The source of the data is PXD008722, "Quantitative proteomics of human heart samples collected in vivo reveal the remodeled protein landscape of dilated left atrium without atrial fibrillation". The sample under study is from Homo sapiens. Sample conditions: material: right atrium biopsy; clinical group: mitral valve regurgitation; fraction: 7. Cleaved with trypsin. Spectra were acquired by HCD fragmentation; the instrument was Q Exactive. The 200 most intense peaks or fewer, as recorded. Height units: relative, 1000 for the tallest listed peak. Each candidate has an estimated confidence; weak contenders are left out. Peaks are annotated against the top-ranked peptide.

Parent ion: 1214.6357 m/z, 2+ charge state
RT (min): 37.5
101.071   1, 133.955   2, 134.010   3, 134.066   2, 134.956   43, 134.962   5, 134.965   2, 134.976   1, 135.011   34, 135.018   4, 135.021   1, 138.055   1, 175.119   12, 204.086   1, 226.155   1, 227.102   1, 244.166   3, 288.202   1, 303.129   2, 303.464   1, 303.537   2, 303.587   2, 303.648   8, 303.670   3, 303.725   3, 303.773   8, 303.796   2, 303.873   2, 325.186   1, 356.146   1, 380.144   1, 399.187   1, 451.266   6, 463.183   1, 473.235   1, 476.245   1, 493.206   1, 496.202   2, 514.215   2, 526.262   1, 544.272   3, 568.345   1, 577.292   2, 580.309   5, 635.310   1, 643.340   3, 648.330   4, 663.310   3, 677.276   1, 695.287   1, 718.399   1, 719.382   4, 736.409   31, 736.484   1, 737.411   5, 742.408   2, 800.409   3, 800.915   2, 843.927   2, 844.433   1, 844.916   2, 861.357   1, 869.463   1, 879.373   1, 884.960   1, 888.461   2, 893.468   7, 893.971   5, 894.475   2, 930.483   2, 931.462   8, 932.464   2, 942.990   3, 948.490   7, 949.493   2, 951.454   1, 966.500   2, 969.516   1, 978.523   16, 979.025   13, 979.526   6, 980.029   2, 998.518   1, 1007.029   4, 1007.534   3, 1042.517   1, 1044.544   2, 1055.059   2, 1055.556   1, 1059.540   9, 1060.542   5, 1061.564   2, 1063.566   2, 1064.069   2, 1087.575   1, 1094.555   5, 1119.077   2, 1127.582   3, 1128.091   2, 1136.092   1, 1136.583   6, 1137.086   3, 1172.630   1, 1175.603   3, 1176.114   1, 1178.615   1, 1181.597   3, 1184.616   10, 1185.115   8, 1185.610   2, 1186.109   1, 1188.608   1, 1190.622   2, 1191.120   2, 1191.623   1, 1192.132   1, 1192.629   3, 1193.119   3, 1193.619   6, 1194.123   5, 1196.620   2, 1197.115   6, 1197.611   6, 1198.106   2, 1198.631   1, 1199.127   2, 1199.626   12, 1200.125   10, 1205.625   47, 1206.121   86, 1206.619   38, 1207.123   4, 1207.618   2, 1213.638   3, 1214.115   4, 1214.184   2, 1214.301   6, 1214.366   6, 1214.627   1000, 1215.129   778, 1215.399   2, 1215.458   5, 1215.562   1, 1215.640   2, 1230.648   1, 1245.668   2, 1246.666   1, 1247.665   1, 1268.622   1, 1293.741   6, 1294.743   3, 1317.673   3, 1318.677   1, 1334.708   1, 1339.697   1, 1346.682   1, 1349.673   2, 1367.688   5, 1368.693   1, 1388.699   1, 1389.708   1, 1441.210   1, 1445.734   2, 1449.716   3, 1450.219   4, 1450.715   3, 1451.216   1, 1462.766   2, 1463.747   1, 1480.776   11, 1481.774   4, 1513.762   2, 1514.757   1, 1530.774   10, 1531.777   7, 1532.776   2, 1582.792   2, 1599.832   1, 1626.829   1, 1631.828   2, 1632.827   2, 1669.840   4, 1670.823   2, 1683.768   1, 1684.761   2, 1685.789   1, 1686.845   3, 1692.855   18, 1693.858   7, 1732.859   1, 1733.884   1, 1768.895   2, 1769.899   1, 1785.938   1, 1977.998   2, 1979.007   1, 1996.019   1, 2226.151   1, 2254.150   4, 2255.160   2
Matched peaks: y1 at 175.119, y2 at 288.202, y3 at 451.266, y4 at 580.309, y5 at 736.409, y7 at 948.490, y8 at 1061.564, y10 at 1247.665, y11 at 1334.708, y12 at 1462.766, y13 at 1599.832, y13(2+) at 800.409, y14 at 1686.845, y14(2+) at 843.927, y15 at 1785.938, y15(2+) at 893.468, y16(2+) at 942.990, y17(2+) at 978.523, y18(2+) at 1007.029, y19(2+) at 1063.566, b3 at 303.129, b5 at 473.235, b6 at 544.272, b7 at 643.340, b8 at 742.408, b10 at 966.500, b11 at 1094.555, b12 at 1181.597, b13 at 1268.622, b14 at 1367.688, b15 at 1480.776, b17 at 1692.855, b19 at 1977.998, b21 at 2254.150, b21(2+) at 1127.582, y5-18 at 718.399, y5-17 at 719.382, y7-18 at 930.483, y7-17 at 931.462, y8-17 at 1044.544, y10-17 at 1230.648, y11-17 at 1317.673, y12-17 at 1445.734, y13-17 at 1582.792, y14-17 at 1669.840, y15-17 at 1768.895, y15-17(2+) at 884.960, y17-18(2+) at 969.516, y18-17 at 1996.019, y18-17(2+) at 998.518, y19-17(2+) at 1055.059, b4-17 at 399.187, b6-18 at 526.262, b14-18 at 1349.673, b15-17 at 1463.747, a14 at 1339.697, a21 at 2226.151, parent-18(2+) at 1205.625, parent-17(2+) at 1206.121, parent(2+) at 1214.627, immonium Q at 101.071, y5 isotope at 737.411, y13(2+) isotope at 800.915, y14(2+) isotope at 844.433, y15(2+) isotope at 893.971, y15(2+) 2nd isotope at 894.475, y7-17 isotope at 932.464, y7 isotope at 949.493, y17(2+) isotope at 979.025, y17(2+) 2nd isotope at 979.526, y17(2+) 3rd isotope at 980.029, y18(2+) isotope at 1007.534, y19-17(2+) isotope at 1055.556, y19(2+) isotope at 1064.069, b21(2+) isotope at 1128.091, parent-17(2+) isotope at 1206.619, parent-17(2+) 2nd isotope at 1207.123, parent-17(2+) 3rd isotope at 1207.618, parent(2+) isotope at 1215.129, y11-17 isotope at 1318.677, b14 isotope at 1368.693, b15 isotope at 1481.774, b17 isotope at 1693.858, y15-17 isotope at 1769.899, b19 isotope at 1979.007, b21 isotope at 2255.160
Plausible peptides:
1. SSQIGAVVSHQSSVIPDREYLR | high
Modifications: none | Elemental formula: C104H170N32O35 | Theoretical neutral mass: 2427.2506 Da | Precursor error: +2.6 ppm | Organism: Homo sapiens | Precursor neutral mass: 2427.257 Da | Order not shown by the fragments: S1-Q3, P16-D17